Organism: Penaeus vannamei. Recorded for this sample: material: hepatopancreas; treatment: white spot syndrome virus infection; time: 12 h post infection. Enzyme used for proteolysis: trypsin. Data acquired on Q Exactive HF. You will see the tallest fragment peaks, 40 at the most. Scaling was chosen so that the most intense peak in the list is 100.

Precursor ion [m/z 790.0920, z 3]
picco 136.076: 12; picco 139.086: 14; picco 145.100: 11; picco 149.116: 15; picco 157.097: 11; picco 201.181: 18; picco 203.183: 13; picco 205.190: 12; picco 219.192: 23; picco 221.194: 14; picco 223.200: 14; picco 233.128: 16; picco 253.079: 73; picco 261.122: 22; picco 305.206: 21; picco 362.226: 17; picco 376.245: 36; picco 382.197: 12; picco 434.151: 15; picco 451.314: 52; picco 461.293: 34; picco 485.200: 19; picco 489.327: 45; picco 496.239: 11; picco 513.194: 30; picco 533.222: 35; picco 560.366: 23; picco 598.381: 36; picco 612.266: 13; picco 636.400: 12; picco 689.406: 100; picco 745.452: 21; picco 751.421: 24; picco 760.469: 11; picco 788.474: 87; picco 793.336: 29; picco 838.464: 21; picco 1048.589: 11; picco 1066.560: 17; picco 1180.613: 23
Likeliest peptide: (+304.21)-AIFDSLDNLNTDFFK(+304.21) [99%]
Modified residues: an iTRAQ 8-plex tag on the N-terminus and an iTRAQ 8-plex tag on K15 | Calculated mass: 2367.2572 Da | Intensity explained: 28% | Bond coverage: 10 of 14 | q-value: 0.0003 | Neutral mass: 2367.254 Da | Residues the ladder does not order: L6-D7, L9-D12
Annotation:
* 451.314 = y1
* 489.327 = b2
* 598.381 = y2
* 376.245 = b1
* 751.421 = b4
* 1180.613 = b8
* 838.464 = b5
* 745.452 = y3
* 1066.560 = b7
* 636.400 = b3